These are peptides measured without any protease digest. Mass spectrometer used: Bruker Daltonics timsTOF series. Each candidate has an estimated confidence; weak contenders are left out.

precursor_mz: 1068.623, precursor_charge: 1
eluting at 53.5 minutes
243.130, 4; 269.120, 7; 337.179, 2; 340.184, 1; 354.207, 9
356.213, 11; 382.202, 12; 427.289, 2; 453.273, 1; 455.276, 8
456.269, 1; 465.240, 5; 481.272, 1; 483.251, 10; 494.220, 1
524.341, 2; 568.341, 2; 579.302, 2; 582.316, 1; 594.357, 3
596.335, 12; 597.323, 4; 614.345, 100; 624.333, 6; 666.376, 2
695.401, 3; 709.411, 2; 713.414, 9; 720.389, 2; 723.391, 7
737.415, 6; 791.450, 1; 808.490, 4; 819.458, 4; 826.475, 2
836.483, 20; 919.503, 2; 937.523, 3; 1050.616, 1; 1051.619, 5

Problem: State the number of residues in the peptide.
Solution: The peptide has 10 residues.

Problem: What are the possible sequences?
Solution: LEIVPNGITL, probability 99%

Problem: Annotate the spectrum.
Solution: 614.345 y6 | 836.483 b8 | 596.335 y6-H2O | 382.202 internal PNGI | 356.213 b3 | 483.251 internal PNGIT | 713.414 y7 | 455.276 b4 | 723.391 b7 | 269.120 internal PNG | 819.458 b8-NH3 | 597.323 y6-NH3 | 808.490 y8-H2O | 243.130 b2 | 695.401 y7-H2O | 937.523 b9 | 666.376 b6 | 826.475 y8 | 427.289 a4 | 919.503 b9-H2O | 1050.616 p-H2O

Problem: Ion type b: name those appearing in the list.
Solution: b2, b3, b4, b6, b7, b8 and b9.

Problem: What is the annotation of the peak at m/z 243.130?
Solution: m/z 243.130 is identified as b2, representing the first 2 residues (LE), charge 1+.

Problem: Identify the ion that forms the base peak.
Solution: m/z 614.345 is labelled y6, which refers to the last 6 residues (PNGITL), charge 1+.

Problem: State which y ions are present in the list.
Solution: y6, y7 and y8.